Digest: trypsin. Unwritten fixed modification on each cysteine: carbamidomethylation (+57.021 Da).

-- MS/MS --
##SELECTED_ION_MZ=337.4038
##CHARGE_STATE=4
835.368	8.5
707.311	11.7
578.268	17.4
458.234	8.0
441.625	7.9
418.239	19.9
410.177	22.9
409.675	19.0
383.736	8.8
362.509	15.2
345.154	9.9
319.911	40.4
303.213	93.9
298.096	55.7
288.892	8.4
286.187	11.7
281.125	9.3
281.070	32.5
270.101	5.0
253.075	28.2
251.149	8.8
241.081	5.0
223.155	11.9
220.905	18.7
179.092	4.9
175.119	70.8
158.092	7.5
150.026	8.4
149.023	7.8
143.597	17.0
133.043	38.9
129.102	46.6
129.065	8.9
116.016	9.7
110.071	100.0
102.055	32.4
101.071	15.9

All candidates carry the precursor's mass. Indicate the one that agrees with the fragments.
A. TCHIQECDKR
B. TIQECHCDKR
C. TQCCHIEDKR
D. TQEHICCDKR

Candidate A: TCHIQECDKR.

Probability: 99%
Ions assigned:
  110.071 Imm-H
  303.213 y2
  175.119 y1
  298.096 internal-CH
  133.043 Imm-C(cam)
  102.055 Imm-E
  418.239 y3
  409.675 y6-NH3²⁺
  578.268 y4
  143.597 y2-NH3²⁺
  101.071 Imm-Q
  362.509 y8³⁺
  223.155 internal-HI-CO
  707.311 y5
  286.187 y2-NH3
  345.154 y5-H2O²⁺
  281.125 y4-NH3²⁺
  251.149 internal-HI
  835.368 y6
  158.092 y1-NH3
  270.101 internal-CH-CO